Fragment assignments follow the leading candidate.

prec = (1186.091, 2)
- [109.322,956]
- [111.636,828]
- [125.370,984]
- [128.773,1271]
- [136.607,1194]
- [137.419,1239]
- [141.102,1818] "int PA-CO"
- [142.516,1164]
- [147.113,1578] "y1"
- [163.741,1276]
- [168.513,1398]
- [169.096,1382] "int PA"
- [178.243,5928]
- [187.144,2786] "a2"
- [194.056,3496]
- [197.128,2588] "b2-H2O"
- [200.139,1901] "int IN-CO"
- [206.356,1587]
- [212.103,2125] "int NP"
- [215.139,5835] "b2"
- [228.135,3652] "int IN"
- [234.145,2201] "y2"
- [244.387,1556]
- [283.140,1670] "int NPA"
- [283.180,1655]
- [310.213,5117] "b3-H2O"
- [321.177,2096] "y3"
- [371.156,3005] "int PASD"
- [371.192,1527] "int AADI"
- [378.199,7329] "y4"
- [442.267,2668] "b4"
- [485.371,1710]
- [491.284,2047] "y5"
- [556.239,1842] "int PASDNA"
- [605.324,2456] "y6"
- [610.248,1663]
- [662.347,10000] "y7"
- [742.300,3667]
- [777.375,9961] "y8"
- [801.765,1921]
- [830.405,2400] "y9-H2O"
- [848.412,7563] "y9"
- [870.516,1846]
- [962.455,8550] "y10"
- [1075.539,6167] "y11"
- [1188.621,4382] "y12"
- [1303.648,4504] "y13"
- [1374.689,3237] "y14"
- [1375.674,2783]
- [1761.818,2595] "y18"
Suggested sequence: ITINPASDNAADIINAN(deam)GNIGSSK (secure)
Modifications: deamidation on N17
Calculated mass: 2370.1663 Da
Neutral mass: 2370.167 Da

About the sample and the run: Organism: Prevotella intermedia ATCC 25611 = DSM 20706. The study characterises C-terminal glycosylation and signal cleavage of type IX secretion system cargo proteins in Prevotella intermedia, which carry short or long C-terminal signal domains. Membrane and outer membrane vesicle fractions were partially deglycosylated, separated by SDS-PAGE into gel segments and analysed by LC-MS/MS; culture fluid proteins below 10 kDa were analysed to locate cleavage sites. The sample: strain: ATCC 25611; medium: brain-heart infusion and tryptic soy broth with hemin, vitamin K and cysteine; time: 24 h growth. The protein sample was treated with trypsin for digestion. The instrument used was Orbitrap Fusion Lumos.